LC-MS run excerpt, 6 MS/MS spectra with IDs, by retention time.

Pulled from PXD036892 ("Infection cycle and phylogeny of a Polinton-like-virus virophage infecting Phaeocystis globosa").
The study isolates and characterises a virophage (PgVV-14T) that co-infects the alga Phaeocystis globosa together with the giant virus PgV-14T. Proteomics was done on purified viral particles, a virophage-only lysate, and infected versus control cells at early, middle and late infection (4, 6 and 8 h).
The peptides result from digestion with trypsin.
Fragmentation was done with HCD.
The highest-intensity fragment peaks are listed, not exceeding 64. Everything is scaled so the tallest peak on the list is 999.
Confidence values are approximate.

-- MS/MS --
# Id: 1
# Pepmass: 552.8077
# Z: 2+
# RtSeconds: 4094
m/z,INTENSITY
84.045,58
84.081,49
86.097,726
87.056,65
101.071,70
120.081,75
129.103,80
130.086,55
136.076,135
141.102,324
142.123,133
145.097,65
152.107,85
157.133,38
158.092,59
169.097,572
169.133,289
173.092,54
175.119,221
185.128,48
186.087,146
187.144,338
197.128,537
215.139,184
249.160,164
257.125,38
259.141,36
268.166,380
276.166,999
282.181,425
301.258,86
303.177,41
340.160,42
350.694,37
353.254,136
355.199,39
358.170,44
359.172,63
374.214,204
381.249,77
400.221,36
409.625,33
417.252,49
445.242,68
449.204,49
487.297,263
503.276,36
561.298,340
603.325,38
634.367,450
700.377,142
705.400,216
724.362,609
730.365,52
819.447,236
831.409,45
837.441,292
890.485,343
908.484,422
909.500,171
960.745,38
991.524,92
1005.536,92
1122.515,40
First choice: VPALYGIDTR
Probability correct: 99%
Protein match: Carbamoyl phosphate synthase ATP-binding domain-containing protein (PANT1444_LOCUS1868, A0A7S0DZ91)
Peak identities:
y1 175.119
y2 276.166
y5 561.298
y6 724.362
y7 837.441
y8 908.484
y9 1005.536
y9²⁺ 503.276
b2 197.128
b3 268.166
b4 381.249
y1-NH3 158.092
y2-NH3 259.141
a2 169.133
a4 353.254
int PA-CO 141.102
int AL-CO 157.133
int PA 169.097
int AL 185.128
int PAL 282.181
int PALY 445.242
int YGID 449.204
imm. L/I 86.097
imm. Y 136.076

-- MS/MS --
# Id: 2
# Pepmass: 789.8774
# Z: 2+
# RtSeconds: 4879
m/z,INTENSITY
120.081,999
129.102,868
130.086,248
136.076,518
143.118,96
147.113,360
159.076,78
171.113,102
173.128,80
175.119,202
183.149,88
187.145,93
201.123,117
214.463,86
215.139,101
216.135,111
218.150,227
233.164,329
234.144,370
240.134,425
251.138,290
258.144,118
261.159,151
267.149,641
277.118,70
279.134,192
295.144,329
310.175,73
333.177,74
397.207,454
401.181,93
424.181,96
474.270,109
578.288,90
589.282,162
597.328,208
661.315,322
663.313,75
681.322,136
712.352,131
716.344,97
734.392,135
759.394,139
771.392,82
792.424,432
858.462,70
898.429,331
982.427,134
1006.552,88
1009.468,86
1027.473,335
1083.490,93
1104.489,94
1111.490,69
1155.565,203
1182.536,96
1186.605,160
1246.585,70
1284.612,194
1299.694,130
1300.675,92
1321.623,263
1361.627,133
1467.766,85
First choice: FFEKEWDTVYSK
Probability correct: 99%
Peak identities:
y1 147.113
y2 234.144
y3 397.207
y5 597.328
y6 712.352
y7 898.429
y8 1027.473
y9 1155.565
y9²⁺ 578.288
y10 1284.612
y11²⁺ 716.344
b2 295.144
b3 424.181
b5 681.322
b7 982.427
b9 1182.536
y1-H2O 129.102
y1-NH3 130.086
y2-H2O 216.135
y8-H2O 1009.468
b5-H2O 663.313
a2 267.149
int TV-CO 173.128
int TV 201.123
int EK-H2O 240.134
int EK 258.144
int FE 277.118
imm. F 120.081
imm. Y 136.076

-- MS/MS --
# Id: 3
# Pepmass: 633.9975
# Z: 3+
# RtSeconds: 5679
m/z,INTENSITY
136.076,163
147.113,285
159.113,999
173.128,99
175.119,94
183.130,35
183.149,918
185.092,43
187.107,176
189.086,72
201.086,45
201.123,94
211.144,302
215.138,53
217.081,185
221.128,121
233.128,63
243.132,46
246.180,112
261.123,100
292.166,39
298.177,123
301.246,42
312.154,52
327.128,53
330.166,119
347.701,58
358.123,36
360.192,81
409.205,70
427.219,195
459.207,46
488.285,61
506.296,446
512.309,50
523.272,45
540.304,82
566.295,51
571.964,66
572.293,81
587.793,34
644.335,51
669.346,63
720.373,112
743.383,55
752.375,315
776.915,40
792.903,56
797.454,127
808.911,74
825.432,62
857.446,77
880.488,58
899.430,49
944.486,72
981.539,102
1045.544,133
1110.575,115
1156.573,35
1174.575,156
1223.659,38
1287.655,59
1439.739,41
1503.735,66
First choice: SVPLSEIETM(+15.99)YKPYVK
Probability correct: 99%
Protein match: ABC transporter domain-containing protein (PANT1444_LOCUS4614, A0A7S0E6W2)
Peak identities:
y1 147.113
y2 246.180
y4 506.296
y6 797.454
y7 944.486
y8 1045.544
y8²⁺ 523.272
y9 1174.575
y9²⁺ 587.793
y10 1287.655
y10²⁺ 644.335
y12 1503.735
y12²⁺ 752.375
y13²⁺ 808.911
y14²⁺ 857.446
y14³⁺ 571.964
b2 187.107
y4-H2O 488.285
y7-CH4SO 880.488
y8-CH4SO 981.539
y9-CH4SO 1110.575
y9-H2O 1156.573
y10-CH4SO 1223.659
y12-CH4SO 1439.739
y12-CH4SO²⁺ 720.373
y13-CH4SO²⁺ 776.915
a2 159.113
int LS-CO 173.128
int PL-CO 183.149
int SE-CO 189.086
int LS 201.123
int PL 211.144
int EI-CO 215.138
int SE 217.081
int PY-CO 233.128
int EI 243.132
int PY 261.123
int YK 292.166
int PLS 298.177
int LSE-H2O 312.154
int LSE 330.166
int PYV 360.192
int PLSE 427.219
int SEIE 459.207
int PLSEI 540.304
int PLSEIE 669.346
imm. Y 136.076
y14³⁺ iso1 572.293

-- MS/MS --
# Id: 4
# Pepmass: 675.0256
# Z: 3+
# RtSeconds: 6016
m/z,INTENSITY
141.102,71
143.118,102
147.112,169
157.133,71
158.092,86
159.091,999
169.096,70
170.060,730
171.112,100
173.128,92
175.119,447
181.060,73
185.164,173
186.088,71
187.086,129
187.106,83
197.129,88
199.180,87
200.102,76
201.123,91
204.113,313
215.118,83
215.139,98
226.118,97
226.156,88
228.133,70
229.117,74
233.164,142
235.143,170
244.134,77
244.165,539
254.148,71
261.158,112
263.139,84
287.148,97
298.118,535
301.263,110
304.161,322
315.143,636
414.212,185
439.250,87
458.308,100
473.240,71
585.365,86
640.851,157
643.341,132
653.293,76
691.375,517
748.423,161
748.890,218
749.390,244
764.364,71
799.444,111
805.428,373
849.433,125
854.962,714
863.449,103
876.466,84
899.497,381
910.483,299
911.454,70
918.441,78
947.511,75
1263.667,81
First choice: VYDKTLELNAQYDLLPK
Probability correct: 90%
Peak identities:
y1 147.112
y2 244.165
y5 585.365
y6 748.423
y7 876.466
y8 947.511
b2 263.139
b5²⁺ 304.161
b7 849.433
y2-H2O 226.156
y11-H2O²⁺ 643.341
a2 235.143

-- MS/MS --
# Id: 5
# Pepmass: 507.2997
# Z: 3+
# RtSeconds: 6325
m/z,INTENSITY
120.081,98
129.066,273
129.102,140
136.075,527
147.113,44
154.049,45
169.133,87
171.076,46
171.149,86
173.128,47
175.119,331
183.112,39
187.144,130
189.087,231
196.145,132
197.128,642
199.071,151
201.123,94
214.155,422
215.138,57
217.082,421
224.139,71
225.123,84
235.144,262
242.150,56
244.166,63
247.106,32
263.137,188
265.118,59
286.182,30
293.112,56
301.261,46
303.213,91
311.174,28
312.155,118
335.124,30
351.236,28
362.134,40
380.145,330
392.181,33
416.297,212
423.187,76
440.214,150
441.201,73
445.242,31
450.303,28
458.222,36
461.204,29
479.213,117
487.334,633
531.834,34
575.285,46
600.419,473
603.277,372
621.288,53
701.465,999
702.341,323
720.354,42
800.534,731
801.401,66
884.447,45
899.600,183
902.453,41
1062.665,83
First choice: QISEYVVTLALKR
Probability correct: 99%
Peak identities:
y1 175.119
y2 303.213
y3 416.297
y4 487.334
y5 600.419
y6 701.465
y6²⁺ 351.236
y7 800.534
y8 899.600
y8²⁺ 450.303
y9 1062.665
y9²⁺ 531.834
b2 242.150
b4 458.222
b5 621.288
b6 720.354
b2-H2O 224.139
b2-NH3 225.123
b3-H2O 311.174
b3-NH3 312.155
b4-H2O 440.214
b4-NH3 441.201
b5-H2O 603.277
b6-H2O 702.341
b8-H2O 902.453
a2 214.155
int IS-CO 173.128
int IS-H2O 183.112
int TL-CO 187.144
int SE-CO 189.087
int TL-H2O 197.128
int SE-H2O 199.071
int IS 201.123
int TL 215.138
int SE 217.082
int YV-CO 235.144
int YV 263.137
int EY-CO 265.118
int EY 293.112
int SEY-H2O 362.134
int SEY 380.145
int EYV 392.181
int SEYV 479.213
imm. Y 136.075

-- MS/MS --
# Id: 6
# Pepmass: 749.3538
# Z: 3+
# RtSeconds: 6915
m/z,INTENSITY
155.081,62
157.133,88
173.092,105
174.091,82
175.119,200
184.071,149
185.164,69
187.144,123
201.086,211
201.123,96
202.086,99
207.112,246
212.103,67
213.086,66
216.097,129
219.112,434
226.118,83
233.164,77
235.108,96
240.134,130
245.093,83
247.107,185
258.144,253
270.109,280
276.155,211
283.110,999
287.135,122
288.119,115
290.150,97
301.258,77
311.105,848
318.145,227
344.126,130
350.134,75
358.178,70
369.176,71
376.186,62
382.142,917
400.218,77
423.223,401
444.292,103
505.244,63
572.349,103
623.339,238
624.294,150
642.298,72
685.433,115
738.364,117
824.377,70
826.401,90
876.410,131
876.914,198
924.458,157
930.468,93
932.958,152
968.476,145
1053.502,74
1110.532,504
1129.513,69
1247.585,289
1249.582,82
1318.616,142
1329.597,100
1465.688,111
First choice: M(+15.99)YALSQAFAHGESVDSIFEK
Probability correct: 99%
Peak identities:
y2 276.155
y3 423.223
y5 623.339
y6 738.364
y8 924.458
y9 1053.502
y10 1110.532
y11 1247.585
y11²⁺ 624.294
y12 1318.616
y13 1465.688
y16²⁺ 876.410
y17²⁺ 932.958
y18²⁺ 968.476
b2 311.105
b3 382.142
y2-H2O 258.144
y15-NH3²⁺ 824.377
b2-CH4SO 247.107
b3-CH4SO 318.145
a2 283.110
int LS 201.123
int YA-CO 207.112
int SQ 216.097
int AF 219.112
int YA 235.108
int SQA 287.135
int AFA 290.150
int ALSQ 400.218
y16²⁺ iso1 876.914